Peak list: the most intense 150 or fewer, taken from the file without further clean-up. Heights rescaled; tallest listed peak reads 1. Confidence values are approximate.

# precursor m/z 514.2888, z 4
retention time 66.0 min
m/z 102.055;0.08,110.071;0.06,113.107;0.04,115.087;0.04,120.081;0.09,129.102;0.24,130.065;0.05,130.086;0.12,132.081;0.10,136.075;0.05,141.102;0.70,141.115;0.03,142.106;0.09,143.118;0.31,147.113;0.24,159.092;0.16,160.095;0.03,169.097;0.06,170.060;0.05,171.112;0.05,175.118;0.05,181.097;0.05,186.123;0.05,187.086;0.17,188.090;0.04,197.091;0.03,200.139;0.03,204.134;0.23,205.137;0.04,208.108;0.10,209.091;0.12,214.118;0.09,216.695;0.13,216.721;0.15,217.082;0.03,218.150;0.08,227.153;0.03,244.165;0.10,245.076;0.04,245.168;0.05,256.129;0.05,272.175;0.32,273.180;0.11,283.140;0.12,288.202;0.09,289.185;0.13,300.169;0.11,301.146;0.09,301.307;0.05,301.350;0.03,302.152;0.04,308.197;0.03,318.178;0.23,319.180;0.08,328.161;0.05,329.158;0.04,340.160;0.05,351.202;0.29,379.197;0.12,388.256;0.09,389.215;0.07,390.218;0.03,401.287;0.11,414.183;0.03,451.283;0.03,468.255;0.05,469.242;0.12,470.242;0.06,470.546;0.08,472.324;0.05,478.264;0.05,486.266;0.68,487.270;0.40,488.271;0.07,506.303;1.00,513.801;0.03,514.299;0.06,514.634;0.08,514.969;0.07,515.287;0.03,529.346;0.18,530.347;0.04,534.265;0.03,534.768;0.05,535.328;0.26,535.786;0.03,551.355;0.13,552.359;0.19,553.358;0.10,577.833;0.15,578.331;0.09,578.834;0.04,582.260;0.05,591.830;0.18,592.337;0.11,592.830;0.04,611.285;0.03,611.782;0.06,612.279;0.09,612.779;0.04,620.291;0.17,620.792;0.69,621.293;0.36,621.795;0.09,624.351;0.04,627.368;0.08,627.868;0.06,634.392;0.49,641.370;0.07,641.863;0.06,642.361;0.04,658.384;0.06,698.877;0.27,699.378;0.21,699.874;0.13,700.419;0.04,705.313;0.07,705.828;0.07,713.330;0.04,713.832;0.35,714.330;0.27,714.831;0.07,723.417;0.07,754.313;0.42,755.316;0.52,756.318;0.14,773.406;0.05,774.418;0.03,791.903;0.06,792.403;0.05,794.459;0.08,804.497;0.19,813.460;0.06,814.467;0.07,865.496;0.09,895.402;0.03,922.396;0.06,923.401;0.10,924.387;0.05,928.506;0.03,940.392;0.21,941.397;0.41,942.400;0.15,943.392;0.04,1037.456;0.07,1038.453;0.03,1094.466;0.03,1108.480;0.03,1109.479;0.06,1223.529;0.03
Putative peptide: GVRVVNCARGGIVDEGALLR
Assignment confidence: 90%
Mods: none
Molecular formula: C86H152N30O26S
Monoisotopic mass: 2053.1215 Da
Protein's organism: Mus musculus
Order taken from the database: G1-R9, G10-I12
Fragment annotation: imm E at 102.06, a2 at 129.10, y1 at 175.12, y2 at 288.20, y3 at 401.29, y4 at 472.32, b9++ at 478.26, y5 at 529.35, y5 isotope at 530.35, b12++ at 591.83, b13++ at 641.37, y6 at 658.38, b14++ at 698.88, b14++ isotope at 699.38, b14++ 2nd isotope at 699.87, y7 at 773.41, b16++ at 791.90, b16++ isotope at 792.40

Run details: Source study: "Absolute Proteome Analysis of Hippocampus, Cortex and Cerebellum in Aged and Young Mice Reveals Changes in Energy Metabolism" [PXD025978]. Sampled organism(s): Mus musculus. Sample details: strain: C57BL/10J; extract: SDS lysate, MED FASP LysC and trypsin digest. Proteolytic enzyme: trypsin. Spectra from Q Exactive HF, fragmentation method HCD.